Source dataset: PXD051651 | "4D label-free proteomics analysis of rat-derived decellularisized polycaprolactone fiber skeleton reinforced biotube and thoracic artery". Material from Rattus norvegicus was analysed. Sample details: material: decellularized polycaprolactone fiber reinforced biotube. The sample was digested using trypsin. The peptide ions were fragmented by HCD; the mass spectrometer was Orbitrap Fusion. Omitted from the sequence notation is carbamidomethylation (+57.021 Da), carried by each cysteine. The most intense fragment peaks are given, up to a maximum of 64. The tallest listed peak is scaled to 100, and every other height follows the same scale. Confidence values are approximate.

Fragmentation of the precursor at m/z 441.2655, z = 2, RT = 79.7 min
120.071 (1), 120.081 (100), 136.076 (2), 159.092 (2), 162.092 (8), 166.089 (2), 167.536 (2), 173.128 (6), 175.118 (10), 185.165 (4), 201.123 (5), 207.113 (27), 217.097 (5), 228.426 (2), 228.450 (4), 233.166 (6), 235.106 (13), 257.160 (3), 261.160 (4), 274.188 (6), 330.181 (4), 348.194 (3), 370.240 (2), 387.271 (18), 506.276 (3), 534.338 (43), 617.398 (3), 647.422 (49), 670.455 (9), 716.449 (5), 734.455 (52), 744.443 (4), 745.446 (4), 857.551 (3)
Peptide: FSLFLVR
Estimated probability: 99%
Next best: nothing close
Modified residues: none; Bond coverage: 6 of 6; Protein: Sorting nexin-17 (Snx17, Q6AYS6); Organism: Rattus norvegicus; Specificity: one end was not made by the enzyme
Assigned peaks: 120.081 imm. F; 173.128 internal SL-CO; 175.118 y(1); 201.123 internal SL; 207.113 a(2); 217.097 b(2)-H2O; 233.166 internal LF-CO; 235.106 b(2); 257.160 y(2)-NH3; 261.160 internal LF; 274.188 y(2); 330.181 b(3)-H2O; 348.194 b(3); 370.240 y(3)-NH3; 387.271 y(3); 534.338 y(4); 647.422 y(5); 716.449 y(6)-H2O; 734.455 y(6)